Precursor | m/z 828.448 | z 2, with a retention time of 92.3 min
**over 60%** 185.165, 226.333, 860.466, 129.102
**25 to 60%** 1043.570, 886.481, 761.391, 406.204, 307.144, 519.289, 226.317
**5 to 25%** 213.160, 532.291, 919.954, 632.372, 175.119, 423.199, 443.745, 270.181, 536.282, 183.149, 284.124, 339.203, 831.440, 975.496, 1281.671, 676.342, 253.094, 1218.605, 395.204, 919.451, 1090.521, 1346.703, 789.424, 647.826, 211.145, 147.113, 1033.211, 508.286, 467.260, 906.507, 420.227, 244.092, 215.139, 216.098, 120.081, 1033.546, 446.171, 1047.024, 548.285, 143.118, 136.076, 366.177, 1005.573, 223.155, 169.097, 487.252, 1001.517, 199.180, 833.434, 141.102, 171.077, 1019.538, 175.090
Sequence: VGLDDLPLMAVPPYR
Confidence in the match: very likely, 90%
Formula: C76H122N18O21S; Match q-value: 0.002; Observed mass: 1654.881 Da; Stretches of unproven order: V1-L3, D4-L6, P7-L8, M9-V11, P12-Y14
Peak labels: 129.102 is a2+; 136.076 is imm Y; 175.119 is y1+; 270.181 is b3+; 532.291 is y4+; 833.434 is y7+; 1043.570 is y9+

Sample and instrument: The biological material was derived from Rattus norvegicus. The sample: strain: Brown Norway; material: visual cortex. Protease: trypsin. The instrument in this experiment was Orbitrap Exploris 480.